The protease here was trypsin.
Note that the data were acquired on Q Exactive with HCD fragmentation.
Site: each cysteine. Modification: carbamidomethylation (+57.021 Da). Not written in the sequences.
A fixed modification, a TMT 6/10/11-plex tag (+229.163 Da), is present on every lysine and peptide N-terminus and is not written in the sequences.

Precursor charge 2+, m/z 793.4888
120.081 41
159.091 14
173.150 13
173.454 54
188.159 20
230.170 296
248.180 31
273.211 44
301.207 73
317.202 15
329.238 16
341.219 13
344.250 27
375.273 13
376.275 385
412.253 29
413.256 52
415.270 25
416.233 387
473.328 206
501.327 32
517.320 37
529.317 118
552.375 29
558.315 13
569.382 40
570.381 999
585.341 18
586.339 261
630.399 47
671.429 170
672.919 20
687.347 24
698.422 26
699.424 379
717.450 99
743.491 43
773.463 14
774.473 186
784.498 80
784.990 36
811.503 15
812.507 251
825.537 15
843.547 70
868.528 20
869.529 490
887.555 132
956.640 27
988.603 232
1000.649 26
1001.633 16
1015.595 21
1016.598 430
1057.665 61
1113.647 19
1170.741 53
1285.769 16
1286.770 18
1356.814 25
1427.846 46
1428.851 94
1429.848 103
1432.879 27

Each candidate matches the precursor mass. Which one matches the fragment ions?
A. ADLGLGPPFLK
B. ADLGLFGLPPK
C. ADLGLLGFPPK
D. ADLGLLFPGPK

Choose C, ADLGLLGFPPK. How many b and y ions does each candidate match? 11 for A, 15 for B, 18 for C and 15 for D.

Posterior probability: 0.99
Annotated peaks:
| m/z | ion |
|---|---|
| 120.081 | imm. F |
| 230.170 | intact tag |
| 273.211 | a1 |
| 301.207 | b1 |
| 341.219 | int GLLG |
| 376.275 | y1 |
| 416.233 | b2 |
| 473.328 | y2 |
| 501.327 | a3 |
| 529.317 | b3 |
| 570.381 | y3 |
| 586.339 | b4 |
| 671.429 | a5 |
| 699.424 | b5 |
| 717.450 | y4 |
| 774.473 | y5 |
| 812.507 | b6 |
| 869.529 | b7 |
| 887.555 | y6 |
| 988.603 | a8 |
| 1016.598 | b8 |
| 1057.665 | y8 |
| 1113.647 | b9 |
| 1170.741 | y9 |
| 1285.769 | y10 |
| 1286.770 | y10 13C |
Further peaks fit a co-eluting peptide: SSIILPLSGLK [z=2] - b3 517.320, b4 630.399, y6 843.547, y7 956.640